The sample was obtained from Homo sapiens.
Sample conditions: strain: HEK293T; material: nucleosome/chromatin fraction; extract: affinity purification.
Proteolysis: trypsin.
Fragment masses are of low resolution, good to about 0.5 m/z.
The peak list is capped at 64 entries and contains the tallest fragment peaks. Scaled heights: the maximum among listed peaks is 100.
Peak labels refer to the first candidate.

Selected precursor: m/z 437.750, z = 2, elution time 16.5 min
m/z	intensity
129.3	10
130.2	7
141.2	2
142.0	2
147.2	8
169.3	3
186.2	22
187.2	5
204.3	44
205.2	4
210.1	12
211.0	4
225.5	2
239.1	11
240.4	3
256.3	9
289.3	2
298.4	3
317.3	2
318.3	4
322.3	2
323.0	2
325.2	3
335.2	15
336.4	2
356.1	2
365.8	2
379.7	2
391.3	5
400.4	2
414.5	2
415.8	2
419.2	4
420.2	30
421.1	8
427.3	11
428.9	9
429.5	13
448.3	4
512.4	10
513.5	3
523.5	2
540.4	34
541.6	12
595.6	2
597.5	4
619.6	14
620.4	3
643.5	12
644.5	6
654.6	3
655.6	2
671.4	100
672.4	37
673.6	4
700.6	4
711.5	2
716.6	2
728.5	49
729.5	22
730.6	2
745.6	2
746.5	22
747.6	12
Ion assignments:
mz,ion
147.2,y1+
204.3,y2+
335.2,y3+
448.3,y4+
256.3,b2+
427.3,b4+
540.4,b5+
671.4,b6+
728.5,b7+
186.2,y2-H2O+
239.1,b2-NH3+
523.5,b5-NH3+
711.5,b7-NH3+
512.4,a5+
643.5,a6+
428.9,precursor-H2O++
672.4,b6+ 13C
729.5,b7+ 13C
Putative peptide: VRGNLMGK - almost certain
Formula: C36H67N13O10S; Monoisotopic mass: 873.4855 Da; Bond coverage: 5 of 7; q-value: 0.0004; Protein match: DNA-directed RNA polymerase II subunit RPB1 (POLR2A, P24928); Protein positions: 350-357; Protein's organism: Homo sapiens; Neutral mass: 873.485 Da; Order not fixed by the main ion series: V1-R2, G3-N4